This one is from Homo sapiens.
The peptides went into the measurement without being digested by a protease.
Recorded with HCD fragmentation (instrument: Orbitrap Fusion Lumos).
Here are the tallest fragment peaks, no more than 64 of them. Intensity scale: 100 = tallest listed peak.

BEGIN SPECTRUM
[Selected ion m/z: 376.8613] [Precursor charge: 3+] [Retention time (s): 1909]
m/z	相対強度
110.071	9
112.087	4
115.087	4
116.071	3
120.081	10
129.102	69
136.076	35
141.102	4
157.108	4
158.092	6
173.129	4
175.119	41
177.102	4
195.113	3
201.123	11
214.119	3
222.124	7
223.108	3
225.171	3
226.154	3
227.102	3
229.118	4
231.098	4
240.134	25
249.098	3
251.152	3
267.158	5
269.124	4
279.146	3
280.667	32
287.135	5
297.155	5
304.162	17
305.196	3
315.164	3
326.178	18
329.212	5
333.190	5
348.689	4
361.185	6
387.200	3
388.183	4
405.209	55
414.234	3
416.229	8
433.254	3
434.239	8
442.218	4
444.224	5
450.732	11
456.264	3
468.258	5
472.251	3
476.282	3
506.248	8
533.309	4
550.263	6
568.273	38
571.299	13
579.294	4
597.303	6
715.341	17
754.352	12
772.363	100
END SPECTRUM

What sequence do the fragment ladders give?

Precursor record: m/z 376.8613 | charge 3+ | neutral mass 1127.562 Da.

The y ions, taken from the C-terminus, build up from water plus a proton (19.018):
y1 175.119: +156.101 = R
y2 304.162: +129.043 = E
y3 405.209: +101.047 = T
y4 568.273: +163.064 = Y
y5 715.341: +147.068 = F
y6 772.363: +57.022 = G
Going from the last y ion to the whole peptide (MH+): 356.21 = a gap of unknown composition

Series: b; read from: N-terminus; start: a proton (1.007):
b2 229.118: +228.111 = a gap (could be D + L/I, or E + V, or M + P, in either order)
b4 414.234: +185.116 = a gap (could be G + K, in either order)

Between the cleavages of b 229.118 and y 772.363, by the precursor mass: 128.10 = K

What the steps support is [228.111]KGFYTER; they leave the rest open.

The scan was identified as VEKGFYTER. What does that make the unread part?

228.111: VE, 228.111 by calculation
The peptide's calculated mass is 1127.561 Da.

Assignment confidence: 99%
Annotated peaks: {"112.09": "immonium R-NH3", "120.08": "immonium F", "136.08": "immonium Y", "157.11": "y1-H2O", "158.09": "y1-NH3", "175.12": "y1", "201.12": "a2", "229.12": "b2", "231.10": "int(TE)", "287.14": "y2-NH3", "297.16": "int(EKG-H2O)", "304.16": "y2", "315.16": "int(EKG)", "333.19": "int(KGF)", "387.20": "y3-H2O", "388.18": "y3-NH3", "405.21": "y3", "414.23": "b4", "442.22": "y7-NH3++", "450.73": "y7++", "506.25": "y8-H2O++", "550.26": "y4-H2O", "568.27": "y4", "715.34": "y5", "754.35": "y6-H2O", "772.36": "y6"}